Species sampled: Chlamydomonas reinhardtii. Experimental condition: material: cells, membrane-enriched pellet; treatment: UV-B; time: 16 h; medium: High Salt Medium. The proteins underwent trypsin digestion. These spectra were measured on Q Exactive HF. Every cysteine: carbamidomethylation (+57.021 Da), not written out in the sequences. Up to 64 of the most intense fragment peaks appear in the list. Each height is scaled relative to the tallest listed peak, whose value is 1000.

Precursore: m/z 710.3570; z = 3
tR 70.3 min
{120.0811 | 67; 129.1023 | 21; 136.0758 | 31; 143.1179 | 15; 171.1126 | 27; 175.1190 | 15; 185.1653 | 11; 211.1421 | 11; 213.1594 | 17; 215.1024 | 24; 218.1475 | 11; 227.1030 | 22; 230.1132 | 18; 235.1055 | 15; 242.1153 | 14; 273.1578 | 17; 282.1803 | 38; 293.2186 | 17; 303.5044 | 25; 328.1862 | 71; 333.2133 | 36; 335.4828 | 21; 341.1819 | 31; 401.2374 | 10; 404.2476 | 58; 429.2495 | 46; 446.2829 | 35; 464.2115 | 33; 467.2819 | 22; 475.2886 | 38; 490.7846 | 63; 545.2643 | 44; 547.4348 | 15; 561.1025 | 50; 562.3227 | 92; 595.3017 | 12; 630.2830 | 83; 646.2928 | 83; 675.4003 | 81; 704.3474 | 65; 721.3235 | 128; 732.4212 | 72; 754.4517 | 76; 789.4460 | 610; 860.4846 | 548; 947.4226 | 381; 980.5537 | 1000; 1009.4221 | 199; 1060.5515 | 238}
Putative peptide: EEKNFM[Oxidation]VDFLAGGLSAAVSK (prob. 90%)
Modified residues: oxidation on M6; Formula: C94H149N23O31S; Theoretical neutral mass: 2128.0511 Da; Precursor error: -0.9 ppm; Matched intensity: 44%; Backbone bonds with an ion: 9 of 19; Source protein: ADP,ATP carrier protein (ABT, P27080); Order taken from the database: E1-D8, F9-L10, V18-K20
Identified fragments: imm. F (120.0811); y1-H2O (129.1023); internal GL-CO (143.1179); internal GL (171.1126); internal VD (215.1024); internal SAA (230.1132); b4-H2O++ (242.1153); y3 (333.2133); y4 (404.2476); y5 (475.2886); y6 (562.3227); b5-H2O (630.2830); y7 (675.4003); parent-H2O+++ (704.3474); y8 (732.4212); y9 (789.4460); y10 (860.4846); b8 (1009.4221)